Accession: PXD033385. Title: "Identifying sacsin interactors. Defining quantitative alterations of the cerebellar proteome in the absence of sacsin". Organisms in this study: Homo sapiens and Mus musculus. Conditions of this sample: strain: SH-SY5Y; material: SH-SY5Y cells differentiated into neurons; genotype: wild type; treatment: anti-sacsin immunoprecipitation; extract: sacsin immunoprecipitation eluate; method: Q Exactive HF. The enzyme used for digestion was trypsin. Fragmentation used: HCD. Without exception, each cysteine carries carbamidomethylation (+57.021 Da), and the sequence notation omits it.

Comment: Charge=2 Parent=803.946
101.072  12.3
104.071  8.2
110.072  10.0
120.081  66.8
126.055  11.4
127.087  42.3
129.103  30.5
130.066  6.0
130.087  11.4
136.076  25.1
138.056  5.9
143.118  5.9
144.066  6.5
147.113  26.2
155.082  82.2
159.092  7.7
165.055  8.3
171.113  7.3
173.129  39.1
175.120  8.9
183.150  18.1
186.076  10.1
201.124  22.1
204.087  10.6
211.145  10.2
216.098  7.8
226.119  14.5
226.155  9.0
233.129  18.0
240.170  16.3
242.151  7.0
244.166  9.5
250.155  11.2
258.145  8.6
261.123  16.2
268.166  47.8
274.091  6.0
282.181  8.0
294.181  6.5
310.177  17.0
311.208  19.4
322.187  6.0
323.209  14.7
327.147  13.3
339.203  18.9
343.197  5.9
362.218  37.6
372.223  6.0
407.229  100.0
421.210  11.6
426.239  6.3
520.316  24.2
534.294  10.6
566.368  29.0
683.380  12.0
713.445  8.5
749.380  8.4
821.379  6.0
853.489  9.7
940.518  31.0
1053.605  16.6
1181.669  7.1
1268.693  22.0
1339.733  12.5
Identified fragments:
mz,ion
147.11,y1 +K
310.18,y2 +Y
407.23,y3 +P
520.32,y4 +L
683.38,y5 +Y
853.49,y7 +GL
940.52,y8 +S
1053.61,y9 +I
1181.67,y10 +Q
1268.69,y11 +S
1339.73,y12 +A
155.08,b2 +GP
268.17,b3 +L
339.20,b4 +A
426.24,b5 +S
129.10,y1-H2O
130.09,y1-NH3
250.16,b3-H2O
127.09,a2
240.17,a3
311.21,a4
143.12,int. GL-CO
171.11,int. GL
173.13,int. IS-CO
183.15,int. PL-CO
201.12,int. IS
211.15,int. PL
216.10,int. SQ
233.13,int. PY-CO
242.15,int. QI
258.15,int. ISG
261.12,int. PY
282.18,int. PLA
421.21,int. SGLY
101.07,imm. Q
136.08,imm. Y
Candidate: GPLASQISGLYLPYK 0.99
Modified residues: none | Bond coverage: 12 of 14 | Residues the ladder does not order: G1-P2, G9-L10